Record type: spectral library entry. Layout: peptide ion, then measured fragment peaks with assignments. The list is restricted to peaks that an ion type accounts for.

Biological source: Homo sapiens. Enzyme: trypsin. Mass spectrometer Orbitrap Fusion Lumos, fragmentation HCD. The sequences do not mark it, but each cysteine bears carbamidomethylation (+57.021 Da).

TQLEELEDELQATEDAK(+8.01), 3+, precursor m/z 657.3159
642.320 100 = y6,
770.380 67 = y7,
753.355 66 = y7-NH3,
571.282 50 = y5,
676.330 43 = y12-H2O^2,
883.460 39 = y8,
601.285 35 = b5,
313.188 35 = internal LQA,
230.114 34 = b2,
226.164 33 = y2,
714.362 28 = b6,
958.437 27 = b8,
325.189 23 = b3-H2O,
341.193 22 = y3,
1127.532 22 = y10,
1012.520 20 = y9,
155.127 18 = y1,
343.198 17 = b3,
372.180 17 = internal LEE
Est. probability: 99%

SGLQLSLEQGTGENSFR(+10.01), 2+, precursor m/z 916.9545
1334.621 100 = y12,
1134.507 62 = y10,
1447.713 50 = y13,
877.402 46 = y8,
1247.595 46 = y11,
1005.465 39 = y9,
386.203 20 = b4,
258.145 17 = b3,
988.437 16 = y9-NH3,
242.149 14 = internal LQ,
499.289 12 = b5,
1096.553 11 = b11-H2O,
820.385 11 = y7,
1317.581 9 = y12-NH3,
1116.511 8 = y10-H2O,
533.272 8 = y4,
201.123 8 = internal LS,
810.436 8 = b8-H2O,
185.127 7 = y1,
1316.631 7 = y12-H2O,
586.325 7 = b6
Est. probability: 99%

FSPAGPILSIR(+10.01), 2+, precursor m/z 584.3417
467.293 100 = y9^2,
765.487 98 = y7,
836.525 60 = y8,
933.579 53 = y9,
708.466 42 = y6,
169.097 22 = internal PA,
207.113 19 = a2,
141.102 19 = internal PA-CO,
120.080 16 = F immonium,
226.119 15 = internal PAG,
498.329 11 = y4,
235.108 10 = b2,
385.244 8 = y3,
510.809 7 = y10^2,
185.127 6 = y1,
611.413 5 = y5,
354.736 5 = y6^2,
383.246 5 = y7^2,
183.112 3 = internal LS-H2O,
1020.610 3 = y10,
314.151 3 = b3-H2O,
256.130 3 = internal SPA,
549.338 3 = internal PAGPIL,
201.123 3 = internal LS,
436.259 2 = internal PAGPI,
155.081 2 = internal GP,
185.092 2 = internal SP,
313.150 2 = internal SPAG,
173.128 2 = internal LS-CO,
442.211 2 = b5-H2O,
298.211 2 = y2,
268.165 2 = internal GPI,
575.334 2 = precursor-H2O^2
Est. probability: 99%